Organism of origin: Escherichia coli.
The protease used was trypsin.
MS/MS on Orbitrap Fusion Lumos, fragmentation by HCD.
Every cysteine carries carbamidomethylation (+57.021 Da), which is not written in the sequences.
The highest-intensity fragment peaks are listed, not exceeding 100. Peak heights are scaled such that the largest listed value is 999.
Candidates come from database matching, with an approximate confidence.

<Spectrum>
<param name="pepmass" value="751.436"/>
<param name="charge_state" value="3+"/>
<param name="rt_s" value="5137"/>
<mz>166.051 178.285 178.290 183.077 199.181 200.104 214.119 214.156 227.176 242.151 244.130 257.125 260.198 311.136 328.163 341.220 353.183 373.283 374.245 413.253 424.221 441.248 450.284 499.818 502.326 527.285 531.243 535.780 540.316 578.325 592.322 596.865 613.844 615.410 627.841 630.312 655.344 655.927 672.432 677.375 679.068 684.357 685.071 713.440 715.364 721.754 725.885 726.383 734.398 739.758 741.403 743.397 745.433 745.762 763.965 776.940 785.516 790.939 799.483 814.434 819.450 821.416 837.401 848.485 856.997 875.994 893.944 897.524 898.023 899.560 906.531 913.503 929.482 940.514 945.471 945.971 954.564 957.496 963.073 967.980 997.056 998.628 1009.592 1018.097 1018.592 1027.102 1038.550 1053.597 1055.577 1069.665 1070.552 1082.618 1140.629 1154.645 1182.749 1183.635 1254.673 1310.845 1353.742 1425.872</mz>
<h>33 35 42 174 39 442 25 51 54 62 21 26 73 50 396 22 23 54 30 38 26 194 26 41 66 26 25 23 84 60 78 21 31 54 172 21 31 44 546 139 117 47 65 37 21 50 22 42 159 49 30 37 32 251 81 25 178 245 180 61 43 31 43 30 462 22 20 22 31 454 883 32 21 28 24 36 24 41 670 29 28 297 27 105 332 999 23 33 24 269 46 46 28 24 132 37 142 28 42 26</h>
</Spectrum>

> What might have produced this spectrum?
1. AQQIVDATDKLAVNIGLEILK (0.99)

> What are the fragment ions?
ion	m/z
y2	260.198
y3	373.283
y4	502.326
y5	615.410
y6	672.432
y7	785.516
y8	899.560
y8^2+	450.284
y9	998.628
y9^2+	499.818
y10	1069.665
y11	1182.749
y12	1310.845
y12^2+	655.927
y13	1425.872
y13^2+	713.440
y14^2+	763.965
y15^2+	799.483
y16^2+	856.997
y17^2+	906.531
y18^2+	963.073
y19^2+	1027.102
y19^3+	685.071
b2	200.104
b3	328.163
b4	441.248
b5	540.316
b6	655.344
b7	726.383
b10	1070.552
b10^2+	535.780
b11	1183.635
b11^2+	592.322
b12	1254.673
b12^2+	627.841
b13	1353.742
b13^2+	677.375
b14^2+	734.398
b15^2+	790.939
b16^2+	819.450
b17^2+	875.994
b18^2+	940.514
b19^2+	997.056
b20^2+	1053.597
y16-NH3^2+	848.485
y17-H2O^2+	897.524
y17-NH3^2+	898.023
y18-NH3^2+	954.564
y19-H2O^2+	1018.097
y19-NH3^2+	1018.592
y20-NH3^2+	1082.618
b2-NH3	183.077
b3-NH3	311.136
b4-NH3	424.221
b14-NH3^2+	725.885
a4	413.253
prec-H2O^3+	745.433
prec-NH3^3+	745.762
internal-IL-CO	199.181
internal-VN	214.119
internal-QI-CO	214.156
internal-IL	227.176
internal-QI	242.151
internal-DK	244.130
internal-QQ	257.125
internal-QIV	341.220